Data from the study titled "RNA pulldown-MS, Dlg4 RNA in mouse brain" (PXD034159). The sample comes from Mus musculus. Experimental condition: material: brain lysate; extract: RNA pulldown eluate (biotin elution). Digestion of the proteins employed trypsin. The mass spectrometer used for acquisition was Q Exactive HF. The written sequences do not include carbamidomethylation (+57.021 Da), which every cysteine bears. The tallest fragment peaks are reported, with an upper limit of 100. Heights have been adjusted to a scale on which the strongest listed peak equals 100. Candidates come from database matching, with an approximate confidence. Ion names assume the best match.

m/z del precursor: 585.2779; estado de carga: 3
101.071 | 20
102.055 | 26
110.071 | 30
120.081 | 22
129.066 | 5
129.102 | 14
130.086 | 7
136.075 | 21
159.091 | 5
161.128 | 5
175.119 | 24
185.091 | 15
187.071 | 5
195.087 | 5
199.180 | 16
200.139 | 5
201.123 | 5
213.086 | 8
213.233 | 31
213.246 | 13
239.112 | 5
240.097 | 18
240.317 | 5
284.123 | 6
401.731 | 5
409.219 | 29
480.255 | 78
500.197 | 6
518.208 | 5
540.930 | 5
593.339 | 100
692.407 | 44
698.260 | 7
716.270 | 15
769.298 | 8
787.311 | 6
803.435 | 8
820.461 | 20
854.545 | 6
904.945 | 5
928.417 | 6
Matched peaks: 175.119 = y1+ +R, 409.219 = y3+ +SF, 480.255 = y4+ +A, 593.339 = y5+ +I, 692.407 = y6+ +V, 820.461 = y7+ +Q, 518.208 = b5+, 803.435 = y7-NH3+, 401.731 = y7-H2O++, 213.086 = b2-H2O+, 284.123 = b3-H2O+, 500.197 = b5-H2O+, 716.270 = b7-H2O+, 787.311 = b8-H2O+, 102.055 = a1+, 187.071 = AD internal, 101.071 = immonium Q, 120.081 = immonium F
Assignment: ETADTDTAEQVIASFR
Confidence: 90%
Formula: C73H116N20O30; Theoretical neutral mass: 1752.8166 Da; Cleavages seen: 7 of 15; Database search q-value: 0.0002